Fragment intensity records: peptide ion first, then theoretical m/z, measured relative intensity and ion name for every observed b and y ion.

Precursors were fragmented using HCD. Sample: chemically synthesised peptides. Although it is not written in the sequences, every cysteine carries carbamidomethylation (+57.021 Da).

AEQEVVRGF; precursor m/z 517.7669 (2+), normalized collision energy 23
166.086  0.042 y(1) | 201.087  0.480 b(2) | 223.108  0.133 y(2) | 289.176  0.021 y(5)^2 | 329.146  0.277 b(3)
353.698  0.003 y(6)^2 | 379.209  0.414 y(3) | 406.717  0.090 b(7)^2 | 417.727  1.000 y(7)^2 | 435.227  0.043 b(8)^2
458.188  0.235 b(4) | 478.277  0.601 y(4) | 482.248  0.097 y(8)^2 | 557.257  0.220 b(5) | 577.346  0.424 y(5)
656.325  0.082 b(6) | 706.388  0.562 y(6) | 812.426  0.123 b(7) | 834.447  0.508 y(7) | 869.448  0.033 b(8)
963.489  0.006 y(8)

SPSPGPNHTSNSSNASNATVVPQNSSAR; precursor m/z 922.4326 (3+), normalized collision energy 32
175.119  0.021 y(1) | 185.092  0.065 b(2) | 246.156  0.008 y(2) | 272.124  0.036 b(3) | 333.188  0.003 y(3)
369.177  0.005 b(4) | 380.191  0.144 y(7)^2 | 420.220  0.014 y(4) | 426.198  0.007 b(5) | 429.725  0.032 y(8)^2
438.204  0.010 b(9)^2 | 534.263  0.042 y(5) | 538.741  0.015 b(11)^2 | 582.257  0.013 b(12)^2 | 625.773  0.013 b(13)^2
662.322  0.035 y(6) | 682.795  0.042 b(14)^2 | 718.313  0.100 b(15)^2 | 759.374  1.000 y(7) | 761.829  0.032 b(16)^2
774.353  0.021 b(8) | 818.851  0.052 b(17)^2 | 854.370  0.112 b(18)^2 | 858.443  0.394 y(8) | 875.401  0.026 b(9)
904.893  0.031 b(19)^2 | 954.428  0.012 b(20)^2 | 957.511  0.219 y(9) | 962.433  0.013 b(10) | 1058.559  0.256 y(10)
1076.476  0.029 b(11) | 1129.596  0.094 y(11) | 1163.508  0.024 b(12) | 1243.639  0.065 y(12) | 1247.587  0.016 y(25)^2
1250.540  0.021 b(13) | 1330.671  0.059 y(13) | 1364.583  0.019 b(14) | 1401.708  0.011 y(14) | 1435.620  0.032 b(15)
1522.652  0.014 b(16)

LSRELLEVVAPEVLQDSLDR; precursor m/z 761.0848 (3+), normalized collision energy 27
175.119  0.070 y(1) | 201.123  0.016 b(2) | 290.146  0.042 y(2) | 356.721  0.009 b(6)^2 | 357.224  0.010 b(3)
367.177  0.009 y(6)^2 | 403.230  0.022 y(3) | 421.243  0.073 b(7)^2 | 423.719  0.012 y(7)^2 | 470.777  0.309 b(8)^2
473.254  0.008 y(8)^2 | 486.267  0.008 b(4) | 490.262  0.110 y(4) | 520.311  0.133 b(9)^2 | 555.830  0.062 b(10)^2
586.301  0.867 y(10)^2 | 599.351  0.031 b(5) | 604.356  0.009 b(11)^2 | 605.289  0.151 y(5) | 621.820  0.212 y(11)^2
668.877  0.025 b(12)^2 | 712.435  0.044 b(6) | 718.411  0.023 b(13)^2 | 733.348  0.250 y(6) | 841.478  0.263 b(7)
846.432  0.277 y(7) | 896.496  0.006 b(16)^2 | 940.546  0.512 b(8) | 945.500  0.159 y(8) | 1039.615  0.303 b(9)
1054.068  0.006 b(19)^2 | 1074.543  0.087 y(9) | 1110.652  0.616 b(10) | 1171.595  1.000 y(10) | 1242.632  0.182 y(11)
1336.747  0.034 b(12) | 1341.701  0.036 y(12) | 1435.816  0.016 b(13) | 1548.900  0.011 b(14)

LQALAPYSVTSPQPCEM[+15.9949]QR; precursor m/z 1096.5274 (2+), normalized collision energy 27
175.119  0.036 y(1) | 242.150  0.206 b(2) | 303.178  0.010 y(2) | 313.187  0.534 b(3) | 426.271  0.163 b(4)
450.213  0.033 y(3) | 497.308  0.280 b(5) | 579.255  0.022 y(4) | 594.361  0.029 b(6) | 718.319  0.008 y(12)^2
757.424  0.040 b(7) | 836.339  0.402 y(6) | 844.456  0.039 b(8) | 848.377  0.533 y(14)^2 | 883.895  0.175 y(15)^2
940.438  0.010 y(16)^2 | 943.525  0.073 b(9) | 964.398  0.013 y(7) | 975.956  0.024 y(17)^2 | 1044.572  0.039 b(10)
1061.450  0.638 y(8) | 1131.604  0.042 b(11) | 1148.482  0.308 y(9) | 1249.530  0.464 y(10) | 1348.598  0.123 y(11)
1356.716  0.032 b(13) | 1435.630  0.173 y(12) | 1598.694  0.044 y(13) | 1695.746  1.000 y(14) | 1766.784  0.150 y(15)
1950.905  0.011 y(17)

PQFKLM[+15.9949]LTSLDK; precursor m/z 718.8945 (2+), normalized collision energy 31
147.113  0.288 y(1) | 226.119  1.000 b(2) | 262.140  0.259 y(2) | 373.187  0.204 b(3) | 375.224  0.044 y(3)
462.256  0.178 y(4) | 501.282  0.112 b(4) | 563.304  0.136 y(5) | 606.339  0.074 y(10)^2 | 614.366  0.140 b(5)
645.842  0.086 b(11)^2 | 670.368  0.050 y(11)^2 | 676.388  0.108 y(6) | 761.401  0.034 b(6) | 823.423  0.139 y(7)
936.507  0.210 y(8) | 975.533  0.035 b(8) | 1064.602  0.217 y(9) | 1211.670  0.369 y(10) | 1290.676  0.038 b(11)

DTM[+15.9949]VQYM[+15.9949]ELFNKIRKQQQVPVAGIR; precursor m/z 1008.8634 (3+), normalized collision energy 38
175.119  1.000 y(1) | 217.082  0.215 b(2) | 364.117  0.691 b(3) | 416.262  0.104 y(4) | 463.186  0.160 b(4)
612.383  0.546 y(6) | 711.451  0.091 y(7) | 746.957  0.156 y(13)^2 | 811.005  0.188 y(14)^2 | 839.510  0.100 y(8)
868.026  0.294 y(15)^2 | 941.560  0.623 y(16)^2 | 998.102  0.427 y(17)^2 | 1062.624  0.396 y(18)^2 | 1095.627  0.229 y(10)
1223.722  0.159 y(11)

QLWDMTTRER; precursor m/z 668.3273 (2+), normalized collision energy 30
175.119  0.699 y(1) | 242.150  0.250 b(2) | 304.162  0.096 y(2) | 397.203  1.000 y(6)^2 | 547.756  0.116 y(8)^2
604.298  0.100 y(9)^2 | 793.398  0.259 y(6) | 1094.505  0.240 y(8) | 1161.536  0.128 b(9)

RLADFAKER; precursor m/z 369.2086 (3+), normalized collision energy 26
175.119  0.088 y(1) | 216.632  0.076 y(3)^2 | 252.150  0.132 y(4)^2 | 270.192  0.033 b(2) | 304.162  0.204 y(2)
325.685  0.537 y(5)^2 | 341.230  0.074 b(3) | 383.198  0.021 y(6)^2 | 418.717  0.011 y(7)^2 | 432.257  0.531 y(3)
456.257  1.000 b(4) | 466.253  0.017 b(8)^2 | 475.259  0.044 y(8)^2 | 503.294  0.367 y(4) | 603.325  0.359 b(5)
650.362  0.039 y(5) | 674.362  0.126 b(6) | 765.389  0.017 y(6) | 836.426  0.026 y(7) | 949.510  0.008 y(8)

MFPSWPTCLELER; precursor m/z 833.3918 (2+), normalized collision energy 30
175.119  0.054 y(1) | 279.116  0.086 b(2) | 304.162  0.016 y(2) | 376.169  0.007 b(3) | 417.246  0.034 y(3)
463.201  0.005 b(4) | 509.255  0.116 y(8)^2 | 546.288  0.027 y(4) | 602.295  0.127 y(9)^2 | 649.280  0.005 b(5)
659.372  0.027 y(5) | 694.337  0.140 y(11)^2 | 767.872  0.018 y(12)^2 | 819.403  0.045 y(6) | 920.451  0.077 y(7)
1017.503  1.000 y(8) | 1203.583  0.083 y(9) | 1290.615  0.100 y(10) | 1387.667  0.132 y(11)